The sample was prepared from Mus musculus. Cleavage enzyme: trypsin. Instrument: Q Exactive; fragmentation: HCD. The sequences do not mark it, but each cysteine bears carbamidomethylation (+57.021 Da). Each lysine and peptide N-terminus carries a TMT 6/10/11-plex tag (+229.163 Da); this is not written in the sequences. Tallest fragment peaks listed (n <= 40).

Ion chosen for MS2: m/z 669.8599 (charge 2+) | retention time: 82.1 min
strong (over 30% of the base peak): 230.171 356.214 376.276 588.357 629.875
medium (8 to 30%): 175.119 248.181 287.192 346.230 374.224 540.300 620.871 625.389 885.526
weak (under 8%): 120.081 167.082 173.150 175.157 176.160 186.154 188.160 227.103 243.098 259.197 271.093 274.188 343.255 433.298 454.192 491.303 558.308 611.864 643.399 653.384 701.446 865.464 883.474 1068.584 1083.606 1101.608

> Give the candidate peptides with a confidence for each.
{"GS(+79.97)PSLPDK": "98%"}

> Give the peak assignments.
- 230.17: intact tag
- 259.20: a1
- 287.19: b1
- 356.21: b2-H3PO4
- 376.28: y1
- 454.19: b2
- 491.30: y2
- 540.30: b4-H3PO4
- 588.36: y3
- 620.87: precursor-H3PO4^2
- 653.38: b5-H3PO4
- 701.45: y4
- 865.46: b7-H3PO4
- 885.53: y6